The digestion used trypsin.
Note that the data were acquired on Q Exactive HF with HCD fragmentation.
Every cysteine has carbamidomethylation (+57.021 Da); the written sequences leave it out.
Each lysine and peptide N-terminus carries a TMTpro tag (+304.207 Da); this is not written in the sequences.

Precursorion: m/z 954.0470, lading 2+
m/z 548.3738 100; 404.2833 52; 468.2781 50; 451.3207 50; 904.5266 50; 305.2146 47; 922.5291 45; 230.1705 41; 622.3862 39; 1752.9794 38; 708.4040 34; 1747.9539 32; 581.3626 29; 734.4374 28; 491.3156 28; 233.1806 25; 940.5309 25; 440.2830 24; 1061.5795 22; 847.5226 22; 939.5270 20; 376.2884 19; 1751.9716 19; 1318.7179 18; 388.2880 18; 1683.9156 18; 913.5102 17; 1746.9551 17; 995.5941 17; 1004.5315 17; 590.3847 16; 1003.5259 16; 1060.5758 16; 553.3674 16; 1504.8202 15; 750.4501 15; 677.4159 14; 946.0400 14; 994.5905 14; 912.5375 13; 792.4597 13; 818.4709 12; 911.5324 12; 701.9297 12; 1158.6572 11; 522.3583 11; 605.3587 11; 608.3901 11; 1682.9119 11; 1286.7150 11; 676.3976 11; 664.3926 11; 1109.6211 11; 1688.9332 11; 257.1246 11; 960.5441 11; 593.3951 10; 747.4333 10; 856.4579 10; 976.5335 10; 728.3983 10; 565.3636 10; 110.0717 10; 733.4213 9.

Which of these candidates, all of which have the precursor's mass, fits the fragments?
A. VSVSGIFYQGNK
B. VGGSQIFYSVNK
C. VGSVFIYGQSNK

Candidate A: VSVSGIFYQGNK.

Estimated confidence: 0.99
Annotation: 451.32 (y1) | 565.36 (y2) | 622.39 (y3) | 750.45 (y4) | 913.51 (y5) | 1060.58 (y6) | 404.28 (b1) | 491.32 (b2) | 590.38 (b3) | 677.42 (b4) | 734.44 (b5) | 847.52 (b6) | 994.59 (b7) | 605.36 (y3-NH3) | 733.42 (y4-NH3) | 376.29 (a1) | 305.21 (whole tag) | 995.59 (b7 13C)
Probably mixed in: YIM(ox)AGFPVCPK, 2+, precursor 954.03. Ions: 548.37 (y2) | 581.36 (b2) | 708.40 (y3) | 728.40 (b3) | 856.46 (b5) | 904.53 (y5) | 1003.53 (b6)